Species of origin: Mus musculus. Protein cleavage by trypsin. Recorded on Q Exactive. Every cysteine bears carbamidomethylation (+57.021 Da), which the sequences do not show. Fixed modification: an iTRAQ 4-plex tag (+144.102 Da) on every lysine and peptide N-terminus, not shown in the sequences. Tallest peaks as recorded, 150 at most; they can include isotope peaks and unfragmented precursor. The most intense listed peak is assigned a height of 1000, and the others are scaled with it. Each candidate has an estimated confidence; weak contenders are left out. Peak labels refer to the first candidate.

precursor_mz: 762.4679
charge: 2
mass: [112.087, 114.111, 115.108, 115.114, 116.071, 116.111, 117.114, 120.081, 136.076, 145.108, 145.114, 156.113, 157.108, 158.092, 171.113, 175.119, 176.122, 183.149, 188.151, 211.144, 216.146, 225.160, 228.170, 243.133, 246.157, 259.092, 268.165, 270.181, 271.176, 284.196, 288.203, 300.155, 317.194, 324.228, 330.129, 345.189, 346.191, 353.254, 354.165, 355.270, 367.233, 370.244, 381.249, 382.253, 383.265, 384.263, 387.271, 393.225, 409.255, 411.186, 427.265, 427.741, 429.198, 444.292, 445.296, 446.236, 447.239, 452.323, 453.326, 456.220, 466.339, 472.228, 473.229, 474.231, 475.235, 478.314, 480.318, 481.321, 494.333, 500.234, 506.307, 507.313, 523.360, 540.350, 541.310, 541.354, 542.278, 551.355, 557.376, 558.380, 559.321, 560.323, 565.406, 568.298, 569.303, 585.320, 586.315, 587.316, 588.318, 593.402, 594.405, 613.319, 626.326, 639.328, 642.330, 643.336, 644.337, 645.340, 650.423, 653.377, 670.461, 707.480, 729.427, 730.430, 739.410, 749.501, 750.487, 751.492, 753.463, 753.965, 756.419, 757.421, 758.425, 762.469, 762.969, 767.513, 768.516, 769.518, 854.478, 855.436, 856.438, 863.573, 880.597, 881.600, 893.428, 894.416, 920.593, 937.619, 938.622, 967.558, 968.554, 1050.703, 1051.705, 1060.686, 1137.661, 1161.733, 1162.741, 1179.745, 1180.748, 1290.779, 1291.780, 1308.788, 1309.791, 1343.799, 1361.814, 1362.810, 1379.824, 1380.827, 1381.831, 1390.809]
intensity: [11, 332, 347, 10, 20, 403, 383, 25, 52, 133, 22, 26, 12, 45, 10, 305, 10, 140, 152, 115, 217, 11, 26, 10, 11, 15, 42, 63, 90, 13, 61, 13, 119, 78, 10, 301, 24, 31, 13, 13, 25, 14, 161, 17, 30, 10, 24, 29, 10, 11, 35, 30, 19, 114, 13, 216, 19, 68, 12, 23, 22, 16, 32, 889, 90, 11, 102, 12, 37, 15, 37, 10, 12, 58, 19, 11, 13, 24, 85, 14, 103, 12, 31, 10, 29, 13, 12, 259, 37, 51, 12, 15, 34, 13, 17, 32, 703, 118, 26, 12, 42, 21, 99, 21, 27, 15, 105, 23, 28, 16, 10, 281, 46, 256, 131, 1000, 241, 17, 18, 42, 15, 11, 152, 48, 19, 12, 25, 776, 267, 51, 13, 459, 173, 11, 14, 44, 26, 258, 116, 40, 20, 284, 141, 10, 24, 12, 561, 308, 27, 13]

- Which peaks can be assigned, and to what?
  {"112.087": "immonium R-NH3", "114.111": "reporter ion", "115.108": "reporter ion", "115.114": "reporter ion", "116.111": "reporter ion", "117.114": "reporter ion", "145.108": "intact tag", "157.108": "y1-H2O", "158.092": "y1-NH3", "171.113": "int LG", "175.119": "y1", "176.122": "y1 M+1", "183.149": "int LP-CO", "188.151": "a1", "211.144": "int LP", "216.146": "b1", "243.133": "int EL", "259.092": "int EE", "268.165": "int GLP", "270.181": "int LGV", "271.176": "y2-NH3", "284.196": "int LGL", "288.203": "y2", "300.155": "int ELG", "317.194": "a2", "324.228": "int LPI", "345.189": "b2", "346.191": "b2 M+1", "370.244": "y3-NH3", "381.249": "int LGLP", "382.253": "int LGLP M+1", "383.265": "int ILGV", "384.263": "y7^2", "387.271": "y3", "427.265": "y4-NH3", "429.198": "int EELG", "444.292": "y4", "445.296": "y4 M+1", "446.236": "a3", "447.239": "a3 M+1", "456.220": "b3-H2O", "474.231": "b3", "475.235": "b3 M+1", "480.318": "int PILGV", "481.321": "int PILGV M+1", "540.350": "y5-NH3", "541.354": "y5-NH3 M+1", "557.376": "y5", "558.380": "y5 M+1", "559.321": "a4", "560.323": "a4 M+1", "569.303": "b4-H2O", "587.316": "b4", "588.318": "b4 M+1", "593.402": "int PILGVL", "594.405": "int PILGVL M+1", "626.326": "b5-H2O", "644.337": "b5", "645.340": "b5 M+1", "670.461": "y6", "729.427": "a6", "730.430": "a6 M+1", "739.410": "b6-H2O", "750.487": "y7-NH3", "751.492": "y7-NH3 M+1", "753.463": "prec-H2O^2", "753.965": "prec-H2O^2 M+1", "757.421": "b6", "758.425": "b6 M+1", "762.469": "prec^2", "762.969": "prec^2 M+1", "767.513": "y7", "768.516": "y7 M+1", "769.518": "y7 M+2", "854.478": "b7", "863.573": "y8-NH3", "880.597": "y8", "881.600": "y8 M+1", "920.593": "y9-NH3", "937.619": "y9", "938.622": "y9 M+1", "967.558": "b8", "968.554": "b8 M+1", "1050.703": "y10", "1051.705": "y10 M+1", "1137.661": "b10", "1161.733": "y11-H2O", "1162.741": "y11-H2O M+1", "1179.745": "y11", "1180.748": "y11 M+1", "1290.779": "y12-H2O", "1291.780": "y12-H2O M+1", "1308.788": "y12", "1309.791": "y12 M+1"}

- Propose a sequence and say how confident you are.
  AEELGLPILGVLR - 99%

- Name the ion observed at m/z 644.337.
  At m/z 644.337: b5, corresponding to the first 5 residues (AEELG), charge 1+.

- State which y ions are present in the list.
  y1, y2, y3, y4, y5, y6, y7, y8, y9, y10, y11 and y12.